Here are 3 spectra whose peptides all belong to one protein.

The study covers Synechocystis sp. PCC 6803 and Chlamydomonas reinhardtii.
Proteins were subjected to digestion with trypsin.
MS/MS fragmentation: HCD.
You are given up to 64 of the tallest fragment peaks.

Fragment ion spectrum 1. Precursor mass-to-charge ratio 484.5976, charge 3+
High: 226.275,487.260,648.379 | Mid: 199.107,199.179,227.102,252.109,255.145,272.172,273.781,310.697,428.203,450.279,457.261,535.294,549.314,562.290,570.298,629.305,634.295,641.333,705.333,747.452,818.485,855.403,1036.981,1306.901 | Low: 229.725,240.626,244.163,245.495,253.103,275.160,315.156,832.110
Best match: LINHAVVAM(+15.99)SQPR
Certainty: 99%
Fragment annotation:
m/z 272.172: y2 +PR
m/z 487.260: y4 +SQ
m/z 634.295: y5 +M(+15.99)
m/z 705.333: y6 +A
m/z 549.314: b5
m/z 275.160: b5^2
m/z 648.379: b6 +V
m/z 747.452: b7 +V
m/z 818.485: b8 +A
m/z 255.145: y2-NH3
m/z 570.298: y5-CH4SO
m/z 641.333: y6-CH4SO
m/z 199.179: a2

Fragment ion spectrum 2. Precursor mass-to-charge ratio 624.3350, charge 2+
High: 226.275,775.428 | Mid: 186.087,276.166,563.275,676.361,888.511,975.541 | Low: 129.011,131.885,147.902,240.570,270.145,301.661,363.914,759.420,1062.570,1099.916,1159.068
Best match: ANSSLVLTADTR
Certainty: 99%
Fragment annotation:
m/z 276.166: y2 +TR
m/z 563.275: y5 +TAD
m/z 676.361: y6 +L
m/z 775.428: y7 +V
m/z 888.511: y8 +L
m/z 975.541: y9 +S
m/z 1062.570: y10 +S
m/z 186.087: b2 +AN

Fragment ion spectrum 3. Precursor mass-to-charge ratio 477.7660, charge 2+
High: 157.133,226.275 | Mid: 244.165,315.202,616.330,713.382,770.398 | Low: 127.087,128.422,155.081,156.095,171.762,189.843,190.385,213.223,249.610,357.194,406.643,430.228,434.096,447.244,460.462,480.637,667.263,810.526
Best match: ALGPSVDAPK
Certainty: 99%
Fragment annotation:
m/z 244.165: y2 +PK
m/z 315.202: y3 +A
m/z 430.228: y4 +D
m/z 616.330: y6 +SV
m/z 713.382: y7 +P
m/z 357.194: y7^2
m/z 770.398: y8 +G
m/z 157.133: a2
m/z 127.087: internal GP-CO
m/z 155.081: internal GP

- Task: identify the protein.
  Uncharacterized protein (CHLRE_17g744147v5, A0A2K3CS00, Chlamydomonas reinhardtii).